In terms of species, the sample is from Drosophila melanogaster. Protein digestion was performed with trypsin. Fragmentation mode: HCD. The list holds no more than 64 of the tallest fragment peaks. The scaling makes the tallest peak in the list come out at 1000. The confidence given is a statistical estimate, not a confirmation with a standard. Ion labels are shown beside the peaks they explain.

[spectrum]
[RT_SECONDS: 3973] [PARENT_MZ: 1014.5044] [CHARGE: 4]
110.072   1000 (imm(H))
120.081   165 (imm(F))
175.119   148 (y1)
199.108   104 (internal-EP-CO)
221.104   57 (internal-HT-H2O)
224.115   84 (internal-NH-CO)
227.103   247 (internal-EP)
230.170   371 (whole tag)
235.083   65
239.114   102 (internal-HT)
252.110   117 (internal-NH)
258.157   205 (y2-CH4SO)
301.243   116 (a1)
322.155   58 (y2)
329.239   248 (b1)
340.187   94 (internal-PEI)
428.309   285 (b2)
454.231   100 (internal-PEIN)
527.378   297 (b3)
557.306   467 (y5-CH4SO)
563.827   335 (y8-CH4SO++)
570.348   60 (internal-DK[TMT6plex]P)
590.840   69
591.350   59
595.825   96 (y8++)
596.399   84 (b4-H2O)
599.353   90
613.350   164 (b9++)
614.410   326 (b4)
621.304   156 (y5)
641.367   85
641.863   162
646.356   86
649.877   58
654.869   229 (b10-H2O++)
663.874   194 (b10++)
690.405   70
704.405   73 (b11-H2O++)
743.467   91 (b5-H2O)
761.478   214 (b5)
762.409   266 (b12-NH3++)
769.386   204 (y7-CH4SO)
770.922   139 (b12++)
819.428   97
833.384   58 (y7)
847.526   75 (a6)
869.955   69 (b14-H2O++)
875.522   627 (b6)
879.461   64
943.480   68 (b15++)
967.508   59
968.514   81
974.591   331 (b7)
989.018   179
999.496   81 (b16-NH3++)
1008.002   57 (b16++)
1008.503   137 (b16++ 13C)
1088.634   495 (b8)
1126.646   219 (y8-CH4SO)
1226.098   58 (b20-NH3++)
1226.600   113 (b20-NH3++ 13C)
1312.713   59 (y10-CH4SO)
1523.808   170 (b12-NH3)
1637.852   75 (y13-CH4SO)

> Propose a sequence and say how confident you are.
{"[TMT6plex]-VVVSFNVNHTVDSEEEPEINPNADK[TMT6plex]PDLGEM[Oxidation]R": "almost certain, 99%"}

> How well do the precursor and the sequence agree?
Error -2.7 ppm vs. calculated m/z 1014.5072.